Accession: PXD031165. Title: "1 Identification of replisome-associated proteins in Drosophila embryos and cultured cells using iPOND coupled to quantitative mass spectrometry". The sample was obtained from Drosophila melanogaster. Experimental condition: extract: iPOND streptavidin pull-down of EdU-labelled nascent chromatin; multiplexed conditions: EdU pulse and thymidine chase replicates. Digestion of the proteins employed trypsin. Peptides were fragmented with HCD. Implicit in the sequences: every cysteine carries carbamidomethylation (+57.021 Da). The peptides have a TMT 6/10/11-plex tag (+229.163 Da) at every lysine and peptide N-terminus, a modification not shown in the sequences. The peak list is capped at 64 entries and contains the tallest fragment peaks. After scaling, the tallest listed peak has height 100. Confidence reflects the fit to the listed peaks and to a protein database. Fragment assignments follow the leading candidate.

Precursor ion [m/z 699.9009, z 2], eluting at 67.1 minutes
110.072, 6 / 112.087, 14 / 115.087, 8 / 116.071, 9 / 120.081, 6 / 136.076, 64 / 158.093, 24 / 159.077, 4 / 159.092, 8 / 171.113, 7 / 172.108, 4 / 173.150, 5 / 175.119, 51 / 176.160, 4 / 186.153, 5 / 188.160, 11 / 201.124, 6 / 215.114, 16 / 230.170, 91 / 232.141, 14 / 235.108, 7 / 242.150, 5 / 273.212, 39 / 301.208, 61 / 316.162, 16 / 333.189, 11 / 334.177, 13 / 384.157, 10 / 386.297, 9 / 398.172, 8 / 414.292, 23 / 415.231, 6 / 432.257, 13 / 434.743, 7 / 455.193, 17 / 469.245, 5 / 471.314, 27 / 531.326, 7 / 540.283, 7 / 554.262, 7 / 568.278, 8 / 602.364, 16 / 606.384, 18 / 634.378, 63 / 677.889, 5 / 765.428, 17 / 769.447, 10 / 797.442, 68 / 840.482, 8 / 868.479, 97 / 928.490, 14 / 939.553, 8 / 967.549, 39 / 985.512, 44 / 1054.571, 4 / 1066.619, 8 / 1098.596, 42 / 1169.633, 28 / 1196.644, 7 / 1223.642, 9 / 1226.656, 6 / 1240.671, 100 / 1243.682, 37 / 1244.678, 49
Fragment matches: 175.119 -> y1 +R, 232.141 -> y2 +G, 333.189 -> y3 +T, 432.257 -> y4 +V, 531.326 -> y5 +V, 602.364 -> y6 +A, 765.428 -> y7 +Y, 928.490 -> y8 +Y, 985.512 -> y9 +G, 1098.596 -> y10 +L, 301.208 -> b1 +A, 414.292 -> b2 +L, 471.314 -> b3 +G, 634.378 -> b4 +Y, 797.442 -> b5 +Y, 868.479 -> b6 +A, 967.549 -> b7 +V, 1066.619 -> b8 +V, 158.093 -> y1-NH3, 215.114 -> y2-NH3, 316.162 -> y3-NH3, 415.231 -> y4-NH3, 273.212 -> a1, 386.297 -> a2, 606.384 -> a4, 769.447 -> a5, 840.482 -> a6, 939.553 -> a7, 159.077 -> internal TG, 171.113 -> internal LG, 201.124 -> internal VT, 235.108 -> internal YA, 334.177 -> internal LGY, 384.157 -> internal GYY, 398.172 -> internal YYA, 455.193 -> internal GYYA, 112.087 -> Imm-R-NH3, 136.076 -> Imm-Y, 230.170 -> tag ion
Putative IDs:
1. ALGYYAVVTGR, 99%
Mods: only the fixed ones
Matched intensity: 74%
Bond coverage: 10 of 10
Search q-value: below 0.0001
Observed mass: 1397.787 Da
Stretches of unproven order: none